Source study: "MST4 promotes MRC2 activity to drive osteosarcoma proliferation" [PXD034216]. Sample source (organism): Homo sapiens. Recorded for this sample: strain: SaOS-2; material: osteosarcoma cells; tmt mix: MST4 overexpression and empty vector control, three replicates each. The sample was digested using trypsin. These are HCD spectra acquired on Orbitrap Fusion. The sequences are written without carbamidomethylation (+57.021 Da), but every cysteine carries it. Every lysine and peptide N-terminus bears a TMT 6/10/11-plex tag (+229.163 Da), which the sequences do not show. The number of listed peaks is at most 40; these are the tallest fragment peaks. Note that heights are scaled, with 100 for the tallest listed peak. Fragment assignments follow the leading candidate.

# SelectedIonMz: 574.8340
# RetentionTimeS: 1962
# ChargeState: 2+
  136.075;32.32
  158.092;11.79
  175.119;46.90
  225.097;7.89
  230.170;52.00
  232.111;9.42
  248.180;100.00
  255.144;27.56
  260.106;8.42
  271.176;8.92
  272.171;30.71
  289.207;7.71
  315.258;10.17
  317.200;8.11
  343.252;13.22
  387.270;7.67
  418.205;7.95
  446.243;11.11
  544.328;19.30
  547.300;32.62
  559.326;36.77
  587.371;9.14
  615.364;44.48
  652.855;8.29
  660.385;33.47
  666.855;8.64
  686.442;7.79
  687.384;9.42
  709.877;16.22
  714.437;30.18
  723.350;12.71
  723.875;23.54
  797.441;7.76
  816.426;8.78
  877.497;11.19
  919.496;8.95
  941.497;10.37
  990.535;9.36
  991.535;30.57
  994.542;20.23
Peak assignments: y1 = 175.119, y2 = 272.171, b1 = 317.200, b3 = 544.328, b4 = 615.364, b5 = 714.437, b6 = 877.497, y1-NH3 = 158.092, y2-NH3 = 255.144, y3-NH3 = 418.205, a1 = 289.207, a4 = 587.371, a5 = 686.442, imm(Y) = 136.075, intact tag = 230.170
Proposed peptides:
  SLNAVYPR | high, 99%
Modifications: only the fixed ones; Theoretical neutral mass: 1147.6552 Da; Precursor mass error: -1.6 ppm; Intensity explained: 43%; Bond coverage: 6 of 7; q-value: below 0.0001; Taxon: Homo sapiens; Stretches of unproven order: L2-N3